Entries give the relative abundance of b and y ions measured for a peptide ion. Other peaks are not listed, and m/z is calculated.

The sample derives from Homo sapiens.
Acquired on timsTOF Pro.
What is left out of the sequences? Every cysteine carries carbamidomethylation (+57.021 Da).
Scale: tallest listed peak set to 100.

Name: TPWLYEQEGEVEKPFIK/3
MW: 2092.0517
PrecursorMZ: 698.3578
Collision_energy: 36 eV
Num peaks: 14
260.197 69 y2
385.187 69 b3
498.271 63 b4
504.318 38 y4
588.319 78 y10^2+
632.413 64 y5
761.456 37 y6
790.377 42 b6
860.524 46 y7
918.436 46 b7
947.983 100 y15^2+
989.567 36 y8
1046.588 42 y9
1175.631 14 y10

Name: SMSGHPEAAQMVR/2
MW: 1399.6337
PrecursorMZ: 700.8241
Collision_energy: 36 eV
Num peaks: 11
363.133 39 b4
500.192 38 b5
533.286 71 y4
604.324 19 y5
675.361 45 y6
797.325 35 b8
804.403 33 y7
868.362 15 b9
901.456 100 y8
1038.515 28 y9
1182.568 26 y11

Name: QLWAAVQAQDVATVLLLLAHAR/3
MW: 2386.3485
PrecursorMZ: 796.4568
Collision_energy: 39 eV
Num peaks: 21
383.215 100 y3
428.229 79 b3
454.252 98 y4
499.266 70 b4
503.332 64 y9^2+
567.336 80 y5
570.303 61 b5
669.372 71 b6
680.420 35 y6
760.451 75 y14^2+
793.504 34 y7
797.430 94 b7
859.999 38 y16^2+
906.588 75 y8
909.533 66 y17^2+
945.052 97 y18^2+
996.526 22 b9
1073.610 8 y20^2+
1106.704 20 y10
1177.742 44 y11
1210.621 36 b11

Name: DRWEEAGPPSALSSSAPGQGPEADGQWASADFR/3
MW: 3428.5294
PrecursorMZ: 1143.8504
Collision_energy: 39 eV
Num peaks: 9
322.187 68 y2
508.251 100 y4
595.283 97 y5
844.358 70 b7
894.900 23 y17^2+
1060.967 85 y21^2+
1322.107 49 y27^2+
1506.661 63 y14
1641.750 13 b16

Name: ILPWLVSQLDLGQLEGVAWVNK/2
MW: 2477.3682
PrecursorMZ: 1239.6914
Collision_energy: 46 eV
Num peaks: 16
227.175 97 b2
261.156 48 y2
324.228 64 b3
360.224 47 y3
510.307 74 b4
546.303 48 y4
617.341 100 y5
623.392 48 b5
722.460 70 b6
773.430 62 y7
937.551 28 b8
1050.635 39 b9
1165.662 23 b10
1200.637 48 y11
1278.746 49 b11
1428.748 16 y13

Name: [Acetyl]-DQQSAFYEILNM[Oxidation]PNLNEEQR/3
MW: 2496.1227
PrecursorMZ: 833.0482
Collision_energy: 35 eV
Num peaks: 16
303.178 48 y2
500.246 56 y8^2+
572.231 12 b5
573.764 45 y9^2+
630.786 43 y10^2+
675.306 40 y5
687.328 49 y11^2+
743.870 100 y12^2+
788.390 19 y6
882.363 46 b7
902.433 37 y7
963.457 23 y15^2+
999.485 42 y8
1011.405 36 b8
1124.490 15 b9
1146.521 13 y9

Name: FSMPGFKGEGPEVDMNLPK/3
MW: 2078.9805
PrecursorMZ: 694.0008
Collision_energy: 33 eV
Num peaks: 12
357.250 63 y3
366.148 65 b3
602.333 30 y5
707.356 51 y13^2+
717.360 60 y6
780.890 100 y14^2+
857.927 50 y16^2+
923.447 56 y17^2+
966.963 49 y18^2+
967.445 96 b18^2+
1038.471 67 b10
1042.524 73 y9

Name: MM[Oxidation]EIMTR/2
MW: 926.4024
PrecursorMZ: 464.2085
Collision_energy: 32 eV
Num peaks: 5
407.207 75 y3
408.126 7 b3
520.291 100 y4
649.334 55 y5
796.369 47 y6

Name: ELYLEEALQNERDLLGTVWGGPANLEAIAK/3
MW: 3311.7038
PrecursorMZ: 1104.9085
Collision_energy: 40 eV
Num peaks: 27
331.234 38 y3
402.271 63 y4
531.314 28 y5
613.830 64 y12^2+
644.398 88 y6
648.324 21 b5
663.364 46 y13^2+
713.888 80 y14^2+
742.399 54 y15^2+
758.441 76 y7
777.367 52 b6
802.384 47 b13^2+
855.483 52 y17^2+
858.926 54 b14^2+
912.996 63 y18^2+
915.468 57 b15^2+
926.531 100 y9
943.978 53 b16^2+
961.488 43 b8
983.552 69 y10
994.502 54 b17^2+
1040.573 51 y11
1137.076 50 b19^2+
1165.587 26 b20^2+
1194.098 50 b21^2+
1226.653 7 y12
1391.706 67 b25^2+

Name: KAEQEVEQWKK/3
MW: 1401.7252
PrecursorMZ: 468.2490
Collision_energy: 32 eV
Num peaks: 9
275.208 97 y2
457.241 100 b4
461.287 42 y3
586.283 71 b5
589.346 62 y4
685.352 75 b6
718.388 53 y5
817.457 66 y6
946.499 83 y7

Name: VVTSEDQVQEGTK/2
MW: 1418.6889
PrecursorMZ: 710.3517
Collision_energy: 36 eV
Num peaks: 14
248.160 28 y2
300.192 20 b3
387.224 35 b4
434.225 23 y4
562.283 100 y5
631.293 67 b6
661.352 46 y6
759.352 42 b7
789.410 24 y7
858.420 5 b8
904.437 10 y8
1033.480 60 y9
1120.512 24 y10
1221.559 25 y11

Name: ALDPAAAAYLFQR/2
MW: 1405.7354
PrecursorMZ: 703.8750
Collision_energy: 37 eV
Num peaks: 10
450.246 45 y3
468.245 100 b5
563.330 56 y4
726.393 70 y5
797.430 54 y6
844.420 28 b9
868.468 19 y7
939.505 45 y8
1010.542 81 y9
1107.595 74 y10

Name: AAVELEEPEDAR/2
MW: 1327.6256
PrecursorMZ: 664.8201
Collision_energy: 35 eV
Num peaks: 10
246.156 99 y2
371.193 94 b4
484.277 81 b5
587.278 100 y5
613.319 57 b6
716.321 80 y6
839.415 71 b8
845.364 51 y7
958.448 66 y8
1087.490 58 y9